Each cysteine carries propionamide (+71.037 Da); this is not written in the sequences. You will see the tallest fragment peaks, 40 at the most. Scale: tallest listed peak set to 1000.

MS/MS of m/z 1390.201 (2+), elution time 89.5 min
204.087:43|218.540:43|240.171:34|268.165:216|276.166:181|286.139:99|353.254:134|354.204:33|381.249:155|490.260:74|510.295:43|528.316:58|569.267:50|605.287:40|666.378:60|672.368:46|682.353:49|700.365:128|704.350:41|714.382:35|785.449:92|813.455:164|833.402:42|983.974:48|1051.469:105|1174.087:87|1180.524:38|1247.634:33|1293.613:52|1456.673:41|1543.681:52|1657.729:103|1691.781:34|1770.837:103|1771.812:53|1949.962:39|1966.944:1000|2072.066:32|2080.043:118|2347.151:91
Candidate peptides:
- EGVFPGLIPVLNSYLESMEVDVDTR, near certain
PTMs: none; Molecular formula: C124H195N29O41S; Matched intensity: 81%; Cleavages seen: 16 of 24; From protein: Glutamate--cysteine ligase (GCLC, A0A3Q1MN33); Residues: 535-559; Species: Bos taurus; Observed mass: 2778.387 Da
Fragment annotation: 1966.944 y17+; 268.165 int PGL; 276.166 y2+; 813.455 b8+; 381.249 int PGLI; 700.365 b7+; 2080.043 y18+; 1051.469 y9+; 1657.729 y14+; 1770.837 y15+; 286.139 b3+; 2347.151 y21+; 1174.087 y21++; 490.260 y4+; 1543.681 y13+; 1293.613 y11+; 569.267 b6-H2O+; 682.353 b7-H2O+; 983.974 y17++; 672.368 a7+; 833.402 y7+; 1456.673 y12+; 704.350 y6+; 605.287 y5+; 1180.524 y10+; 1247.634 y22++

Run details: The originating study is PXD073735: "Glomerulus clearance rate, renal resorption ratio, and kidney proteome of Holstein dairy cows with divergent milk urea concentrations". Derived from Bos taurus. Protein digestion was performed with trypsin. MS/MS acquired on Q Exactive HF.